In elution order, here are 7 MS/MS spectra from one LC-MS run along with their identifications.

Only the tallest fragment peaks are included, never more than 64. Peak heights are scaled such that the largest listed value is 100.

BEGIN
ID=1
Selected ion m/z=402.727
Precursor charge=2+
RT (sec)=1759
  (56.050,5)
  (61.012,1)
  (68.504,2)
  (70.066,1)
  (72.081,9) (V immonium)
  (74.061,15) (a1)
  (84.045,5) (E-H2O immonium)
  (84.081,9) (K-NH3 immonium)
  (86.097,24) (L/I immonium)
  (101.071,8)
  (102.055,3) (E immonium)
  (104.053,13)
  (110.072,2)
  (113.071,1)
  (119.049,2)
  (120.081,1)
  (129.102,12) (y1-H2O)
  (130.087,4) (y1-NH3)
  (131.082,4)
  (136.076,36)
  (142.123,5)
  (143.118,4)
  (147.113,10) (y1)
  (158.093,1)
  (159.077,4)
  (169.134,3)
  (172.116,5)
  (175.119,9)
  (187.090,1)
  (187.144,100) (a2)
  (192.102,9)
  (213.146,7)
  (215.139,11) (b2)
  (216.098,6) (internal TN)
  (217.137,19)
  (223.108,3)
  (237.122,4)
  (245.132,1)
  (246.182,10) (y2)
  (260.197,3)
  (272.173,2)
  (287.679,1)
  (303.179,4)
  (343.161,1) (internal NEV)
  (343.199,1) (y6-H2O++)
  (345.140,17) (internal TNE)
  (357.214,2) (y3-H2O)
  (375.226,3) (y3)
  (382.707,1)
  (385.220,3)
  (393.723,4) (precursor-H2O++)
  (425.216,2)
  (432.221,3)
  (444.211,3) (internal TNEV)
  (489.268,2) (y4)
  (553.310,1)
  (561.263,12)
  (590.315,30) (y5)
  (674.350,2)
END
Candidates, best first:
1. TITNEVK | confident

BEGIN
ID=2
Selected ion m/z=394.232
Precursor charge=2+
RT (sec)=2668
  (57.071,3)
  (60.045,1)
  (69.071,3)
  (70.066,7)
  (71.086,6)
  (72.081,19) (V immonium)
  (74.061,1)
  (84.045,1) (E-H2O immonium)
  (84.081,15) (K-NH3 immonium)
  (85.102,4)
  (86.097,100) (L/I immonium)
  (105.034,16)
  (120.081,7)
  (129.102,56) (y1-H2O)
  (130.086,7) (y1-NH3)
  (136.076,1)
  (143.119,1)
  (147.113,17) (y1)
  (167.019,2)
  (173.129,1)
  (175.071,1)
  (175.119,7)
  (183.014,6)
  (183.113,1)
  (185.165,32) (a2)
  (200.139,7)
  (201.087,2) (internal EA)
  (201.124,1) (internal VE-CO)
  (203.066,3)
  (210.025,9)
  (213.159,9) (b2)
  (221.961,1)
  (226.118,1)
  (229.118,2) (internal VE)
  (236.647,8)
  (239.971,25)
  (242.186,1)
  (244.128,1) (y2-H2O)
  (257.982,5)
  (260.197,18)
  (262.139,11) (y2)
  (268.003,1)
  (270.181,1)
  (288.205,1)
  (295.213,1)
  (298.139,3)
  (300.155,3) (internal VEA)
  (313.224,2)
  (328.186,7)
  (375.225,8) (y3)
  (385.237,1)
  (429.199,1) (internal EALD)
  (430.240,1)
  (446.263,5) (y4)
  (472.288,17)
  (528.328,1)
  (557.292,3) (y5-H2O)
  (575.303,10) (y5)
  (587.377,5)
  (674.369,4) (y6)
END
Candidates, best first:
1. IVEALDK | confident

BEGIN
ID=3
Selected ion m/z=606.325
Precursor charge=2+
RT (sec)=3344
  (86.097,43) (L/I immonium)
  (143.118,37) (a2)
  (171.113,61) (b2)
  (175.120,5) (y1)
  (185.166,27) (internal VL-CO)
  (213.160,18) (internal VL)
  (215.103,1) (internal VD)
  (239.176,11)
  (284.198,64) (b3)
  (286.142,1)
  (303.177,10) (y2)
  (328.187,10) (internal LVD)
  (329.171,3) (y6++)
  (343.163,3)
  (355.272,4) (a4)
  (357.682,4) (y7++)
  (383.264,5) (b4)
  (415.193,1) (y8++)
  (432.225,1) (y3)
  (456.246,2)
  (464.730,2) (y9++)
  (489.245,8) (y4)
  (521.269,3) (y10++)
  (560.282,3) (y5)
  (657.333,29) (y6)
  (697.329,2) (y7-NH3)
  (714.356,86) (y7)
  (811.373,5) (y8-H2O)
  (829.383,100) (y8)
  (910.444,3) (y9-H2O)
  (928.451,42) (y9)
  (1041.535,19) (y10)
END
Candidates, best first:
1. AVLVDGPAGEQR | confident

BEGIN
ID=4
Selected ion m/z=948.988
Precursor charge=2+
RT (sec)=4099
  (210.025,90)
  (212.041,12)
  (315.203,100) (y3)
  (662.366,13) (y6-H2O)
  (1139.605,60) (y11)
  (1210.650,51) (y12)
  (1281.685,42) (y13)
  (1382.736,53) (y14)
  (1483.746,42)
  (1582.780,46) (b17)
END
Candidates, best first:
1. IGDGATTAAGSTITHEVPAK | fairly confident

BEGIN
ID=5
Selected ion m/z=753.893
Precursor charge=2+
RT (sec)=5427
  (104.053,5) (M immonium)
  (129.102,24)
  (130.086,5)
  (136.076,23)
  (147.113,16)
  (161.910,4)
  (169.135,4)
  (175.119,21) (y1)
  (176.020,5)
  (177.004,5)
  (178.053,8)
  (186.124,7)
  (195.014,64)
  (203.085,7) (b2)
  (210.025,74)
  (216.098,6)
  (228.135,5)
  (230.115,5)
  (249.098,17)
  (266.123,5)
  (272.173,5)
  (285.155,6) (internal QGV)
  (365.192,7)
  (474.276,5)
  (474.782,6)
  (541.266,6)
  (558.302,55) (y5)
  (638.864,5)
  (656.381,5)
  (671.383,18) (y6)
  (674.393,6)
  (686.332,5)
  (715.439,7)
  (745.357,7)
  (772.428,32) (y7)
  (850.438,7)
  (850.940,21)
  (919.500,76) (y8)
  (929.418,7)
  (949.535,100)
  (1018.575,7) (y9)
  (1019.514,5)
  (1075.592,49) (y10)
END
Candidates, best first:
1. MATQGVFTLPANTR | confident

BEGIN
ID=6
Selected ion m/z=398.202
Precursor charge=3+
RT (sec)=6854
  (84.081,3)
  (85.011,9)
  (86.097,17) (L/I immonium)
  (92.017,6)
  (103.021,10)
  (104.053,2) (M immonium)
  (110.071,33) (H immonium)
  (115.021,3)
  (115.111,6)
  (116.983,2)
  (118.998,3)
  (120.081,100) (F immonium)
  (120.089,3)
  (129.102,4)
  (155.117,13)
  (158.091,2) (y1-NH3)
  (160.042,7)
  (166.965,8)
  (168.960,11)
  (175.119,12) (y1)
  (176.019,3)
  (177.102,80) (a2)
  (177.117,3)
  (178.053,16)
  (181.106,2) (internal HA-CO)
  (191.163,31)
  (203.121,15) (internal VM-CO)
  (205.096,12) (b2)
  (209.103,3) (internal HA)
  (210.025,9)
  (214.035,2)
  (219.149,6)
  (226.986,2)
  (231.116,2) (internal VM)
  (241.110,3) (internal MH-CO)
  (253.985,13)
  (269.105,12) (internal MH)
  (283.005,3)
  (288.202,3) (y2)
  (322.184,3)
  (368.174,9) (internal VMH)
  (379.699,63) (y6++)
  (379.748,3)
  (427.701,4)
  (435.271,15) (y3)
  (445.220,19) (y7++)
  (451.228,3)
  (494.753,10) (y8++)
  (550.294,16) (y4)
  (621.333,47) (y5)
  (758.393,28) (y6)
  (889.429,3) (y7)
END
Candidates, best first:
1. GFVMHADFLR | confident

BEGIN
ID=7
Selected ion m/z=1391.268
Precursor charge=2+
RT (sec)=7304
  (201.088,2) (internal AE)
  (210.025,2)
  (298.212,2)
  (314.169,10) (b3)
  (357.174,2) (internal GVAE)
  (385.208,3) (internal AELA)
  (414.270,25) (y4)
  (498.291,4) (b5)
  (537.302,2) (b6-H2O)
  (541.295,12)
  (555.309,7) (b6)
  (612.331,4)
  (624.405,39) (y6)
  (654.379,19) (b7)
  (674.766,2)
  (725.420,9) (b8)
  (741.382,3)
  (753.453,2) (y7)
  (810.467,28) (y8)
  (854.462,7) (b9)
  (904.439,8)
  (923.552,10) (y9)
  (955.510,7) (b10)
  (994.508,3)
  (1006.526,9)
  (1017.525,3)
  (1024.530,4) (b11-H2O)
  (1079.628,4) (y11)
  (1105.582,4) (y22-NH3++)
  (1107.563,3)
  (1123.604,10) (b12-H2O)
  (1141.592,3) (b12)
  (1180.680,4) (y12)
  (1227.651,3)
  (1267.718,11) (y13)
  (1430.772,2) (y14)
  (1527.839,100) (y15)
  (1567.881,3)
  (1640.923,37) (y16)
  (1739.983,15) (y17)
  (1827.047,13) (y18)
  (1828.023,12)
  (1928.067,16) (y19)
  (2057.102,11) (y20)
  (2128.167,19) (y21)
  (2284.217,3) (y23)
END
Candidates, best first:
1. LAELAGVAETSVLPYSTGVIGEPLPVAK | confident

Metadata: This one is from Pseudomonas aeruginosa PAO1. The sample: strain: PAO1; material: cell lysate; medium: iron-starvation medium. Enzyme used for proteolysis: trypsin. Note that the instrument was Q Exactive.